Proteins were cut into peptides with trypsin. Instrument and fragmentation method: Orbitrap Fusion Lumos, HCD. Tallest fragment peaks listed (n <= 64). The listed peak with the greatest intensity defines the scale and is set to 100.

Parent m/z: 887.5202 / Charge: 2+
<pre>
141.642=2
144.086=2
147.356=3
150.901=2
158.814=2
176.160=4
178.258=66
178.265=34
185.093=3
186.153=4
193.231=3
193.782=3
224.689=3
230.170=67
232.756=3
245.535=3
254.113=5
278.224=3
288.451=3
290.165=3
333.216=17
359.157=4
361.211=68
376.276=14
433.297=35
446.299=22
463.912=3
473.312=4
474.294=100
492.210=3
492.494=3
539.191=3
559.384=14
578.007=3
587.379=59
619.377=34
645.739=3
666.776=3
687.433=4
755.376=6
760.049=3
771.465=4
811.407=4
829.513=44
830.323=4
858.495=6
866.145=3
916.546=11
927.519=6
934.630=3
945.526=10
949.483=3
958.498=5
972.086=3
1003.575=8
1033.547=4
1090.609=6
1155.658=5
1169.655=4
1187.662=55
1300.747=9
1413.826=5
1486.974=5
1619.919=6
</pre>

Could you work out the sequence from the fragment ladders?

Neutral precursor mass: 1773.026 Da, from m/z 887.5202 at charge 2+.

y ladder as read from the C-terminus, with water plus a proton (19.018) as the base:
y1 376.276: +357.258 = K(+229.16)
y2 433.297: +57.021 = G
y3 619.377: +186.080 = W
y5 829.513: +210.136 = a gap that could be L/I + P
y6 916.546: +87.033 = S
y7 1003.575: +87.029 = S
y8 1090.609: +87.034 = S
y9 1187.662: +97.053 = P
y10 1300.747: +113.085 = L/I
y11 1413.826: +113.079 = L/I
Last y ion to MH+: 360.21 = M with the terminal +229.16

b ladder from the N-terminus, baseline proton = 1.007:
b1 361.211: +360.204 = M with the terminal +229.16
b2 474.294: +113.083 = L/I
b3 587.379: +113.085 = L/I
b5 771.465: +184.086 = a gap that could be P + S
b6 858.495: +87.030 = S
b7 945.526: +87.031 = S
b9 1155.658: +210.132 = a gap that could be L/I + P
Whole peptide (MH+, less water) minus the last b ion: 600.36 = an unassigned stretch

These singly charged ions give only part of the sequence: [+229.1629]-MLLPSSS[gap 210.132]WGK[+229.1629]. Any L could be I.

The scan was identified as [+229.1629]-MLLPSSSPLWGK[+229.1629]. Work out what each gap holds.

210.132: PL, 210.137 by calculation
The whole peptide comes to 1773.026 Da, against 1773.026 measured.

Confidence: very high
Peak identities: 185.093 is int. PS | 230.170 is cleaved tag | 333.216 is a1+ | 359.157 is int. PSSS | 361.211 is b1+ | 376.276 is y1+ | 433.297 is y2+ | 446.299 is a2+ | 474.294 is b2+ | 559.384 is a3+ | 587.379 is b3+ | 619.377 is y3+ | 771.465 is b5+ | 829.513 is y5+ | 858.495 is b6+ | 916.546 is y6+ | 927.519 is b7-H2O+ | 945.526 is b7+ | 1003.575 is y7+ | 1090.609 is y8+ | 1155.658 is b9+ | 1169.655 is y9-H2O+ | 1187.662 is y9+ | 1300.747 is y10+ | 1413.826 is y11+